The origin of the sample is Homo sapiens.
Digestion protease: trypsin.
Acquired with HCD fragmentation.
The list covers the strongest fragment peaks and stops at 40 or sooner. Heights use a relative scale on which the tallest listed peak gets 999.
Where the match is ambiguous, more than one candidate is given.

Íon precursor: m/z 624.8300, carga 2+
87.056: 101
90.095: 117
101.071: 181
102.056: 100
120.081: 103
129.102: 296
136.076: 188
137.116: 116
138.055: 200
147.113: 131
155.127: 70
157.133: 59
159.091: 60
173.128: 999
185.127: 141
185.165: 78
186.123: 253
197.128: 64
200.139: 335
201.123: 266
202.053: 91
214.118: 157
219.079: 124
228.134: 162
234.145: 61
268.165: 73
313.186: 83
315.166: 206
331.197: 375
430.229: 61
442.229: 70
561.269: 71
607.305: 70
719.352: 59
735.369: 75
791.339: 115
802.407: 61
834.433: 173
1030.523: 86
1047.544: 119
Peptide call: TVNVVQFEPSK as its M+1 isotope
Reliability: 0.90
Runners-up: none
PTMs: none
Elemental formula: C56H90N14O18
Monoisotopic mass: 1246.6558 Da
From protein: Glycine--tRNA ligase (GARS1, P41250)
Residues: 491-501
Taxon: Homo sapiens
Measured neutral mass: 1247.645 Da (M+1 peak)
Residues the ladder does not order: T1-V2, F7-E8
Fragment annotation:
87.056: 101 (imm(N))
90.095: 117 (n/a)
101.071: 181 (imm(Q))
102.056: 100 (imm(E))
120.081: 103 (imm(F))
129.102: 296 (y1-H2O)
136.076: 188 (n/a)
137.116: 116 (n/a)
138.055: 200 (n/a)
147.113: 131 (y1)
155.127: 70 (n/a)
157.133: 59 (n/a)
159.091: 60 (n/a)
173.128: 999 (a2)
185.127: 141 (n/a)
185.165: 78 (n/a)
186.123: 253 (internal VN-CO)
197.128: 64 (n/a)
200.139: 335 (internal VQ-CO)
201.123: 266 (b2)
202.053: 91 (n/a)
214.118: 157 (internal VN)
219.079: 124 (n/a)
228.134: 162 (internal VQ)
234.145: 61 (y2)
268.165: 73 (n/a)
313.186: 83 (y3-H2O)
315.166: 206 (b3)
331.197: 375 (y3)
430.229: 61 (n/a)
442.229: 70 (y4-H2O)
561.269: 71 (n/a)
607.305: 70 (y5)
719.352: 59 (n/a)
735.369: 75 (y6)
791.339: 115 (n/a)
802.407: 61 (n/a)
834.433: 173 (y7)
1030.523: 86 (y9-NH3)
1047.544: 119 (y9)